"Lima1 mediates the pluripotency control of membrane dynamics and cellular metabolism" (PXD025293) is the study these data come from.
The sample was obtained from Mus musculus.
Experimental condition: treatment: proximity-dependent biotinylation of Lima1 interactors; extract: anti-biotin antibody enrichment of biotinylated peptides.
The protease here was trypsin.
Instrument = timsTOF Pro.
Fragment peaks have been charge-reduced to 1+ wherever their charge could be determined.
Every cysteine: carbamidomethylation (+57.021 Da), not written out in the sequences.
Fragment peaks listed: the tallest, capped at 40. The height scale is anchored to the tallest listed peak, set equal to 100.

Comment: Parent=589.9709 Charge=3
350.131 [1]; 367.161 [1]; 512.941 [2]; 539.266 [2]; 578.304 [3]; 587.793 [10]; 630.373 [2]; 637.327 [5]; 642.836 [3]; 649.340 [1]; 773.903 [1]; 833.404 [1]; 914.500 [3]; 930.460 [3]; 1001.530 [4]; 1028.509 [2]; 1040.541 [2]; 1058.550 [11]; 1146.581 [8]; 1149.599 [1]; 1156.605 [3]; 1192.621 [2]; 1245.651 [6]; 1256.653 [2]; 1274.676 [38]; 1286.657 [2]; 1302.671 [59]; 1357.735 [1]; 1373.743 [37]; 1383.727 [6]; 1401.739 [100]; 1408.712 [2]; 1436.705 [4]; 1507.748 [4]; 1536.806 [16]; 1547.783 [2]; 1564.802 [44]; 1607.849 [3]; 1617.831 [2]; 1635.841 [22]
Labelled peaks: y3-NH3 (350.131), y3 (367.161), b11 2+ (578.304), b6 (630.373), b12-H2O 2+ (642.836), int(PPAHVF) (649.340), b14-H2O 2+ (773.903), b8 (914.500), b9 (1001.530), b10-H2O (1040.541), b10 (1058.550), a12 (1274.676), b12 (1302.671), a13 (1373.743), b13-H2O (1383.727), b13 (1401.739), a14 (1536.806), b14-NH3 (1547.783), b14 (1564.802), a15 (1607.849), b15-H2O (1617.831), b15 (1635.841)
Proposed peptide: KPPAHVFHSGPFVYAN
Certainty: confident
Alternative assignments: n/a
Chemical formula: C85H118N22O20 | Calculated monoisotopic mass: 1766.8893 Da | Cleavages seen: 9 of 15 | Taxon: Mus musculus | Measured neutral mass: 1766.891 Da | Peptide ends: one end was not made by the enzyme | Residues whose order the peaks leave open: K1-V6, F7-H8